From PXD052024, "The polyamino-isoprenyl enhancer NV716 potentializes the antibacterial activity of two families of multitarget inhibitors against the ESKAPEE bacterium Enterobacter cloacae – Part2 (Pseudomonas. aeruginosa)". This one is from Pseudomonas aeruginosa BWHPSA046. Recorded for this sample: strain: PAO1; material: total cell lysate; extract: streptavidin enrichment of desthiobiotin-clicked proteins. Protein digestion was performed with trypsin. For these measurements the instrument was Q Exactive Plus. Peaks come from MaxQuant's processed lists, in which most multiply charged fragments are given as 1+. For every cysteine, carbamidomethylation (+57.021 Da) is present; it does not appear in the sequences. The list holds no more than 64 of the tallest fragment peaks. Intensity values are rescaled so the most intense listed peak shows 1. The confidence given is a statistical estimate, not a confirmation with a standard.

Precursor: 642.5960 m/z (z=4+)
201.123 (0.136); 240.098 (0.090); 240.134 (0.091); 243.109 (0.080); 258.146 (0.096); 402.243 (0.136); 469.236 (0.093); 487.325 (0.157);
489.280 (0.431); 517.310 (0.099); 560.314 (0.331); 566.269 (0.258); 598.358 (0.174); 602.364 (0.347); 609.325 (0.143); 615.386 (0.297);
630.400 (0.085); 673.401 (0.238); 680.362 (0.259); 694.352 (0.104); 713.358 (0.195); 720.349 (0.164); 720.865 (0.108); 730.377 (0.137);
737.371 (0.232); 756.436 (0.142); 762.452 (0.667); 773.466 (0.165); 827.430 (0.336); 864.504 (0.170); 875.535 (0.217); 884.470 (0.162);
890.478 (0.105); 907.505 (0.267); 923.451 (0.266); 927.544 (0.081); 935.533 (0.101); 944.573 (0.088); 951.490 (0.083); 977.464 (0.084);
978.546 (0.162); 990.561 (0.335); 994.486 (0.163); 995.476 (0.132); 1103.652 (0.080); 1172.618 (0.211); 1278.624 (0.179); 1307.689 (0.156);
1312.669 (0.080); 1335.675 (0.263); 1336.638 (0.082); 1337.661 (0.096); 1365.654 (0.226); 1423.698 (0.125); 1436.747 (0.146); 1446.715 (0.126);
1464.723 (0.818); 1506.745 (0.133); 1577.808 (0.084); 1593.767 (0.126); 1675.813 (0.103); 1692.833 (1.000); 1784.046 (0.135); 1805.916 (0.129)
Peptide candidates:
1. VSAVLQHVHSNYEIDLFQNLLK [very likely, 90%]
Elemental formula: C117H183N31O34; Error: +0.2 ppm; Matched intensity: 41%; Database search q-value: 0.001; Protein match: Alanine--tRNA ligase (alaS, Q9I553); Position in protein: 242-263; Protein's organism: Pseudomonas aeruginosa; Precursor neutral mass: 2566.355 Da; Residues whose order the peaks leave open: V1-A3, V4-Q6, H7-N11, N19-K22
Assignments: 240.13 b3-18, 258.15 b3, 487.33 y4, 598.36 b6, 615.39 y5, 694.35 b18^3+, 762.45 y6, 875.54 y7, 990.56 y8, 1103.65 y9, 1172.62 b11, 1307.69 a12, 1335.68 b12, 1446.72 b13-18, 1464.72 b13, 1577.81 b14, 1675.81 b15-17, 1692.83 b15, 1805.92 b16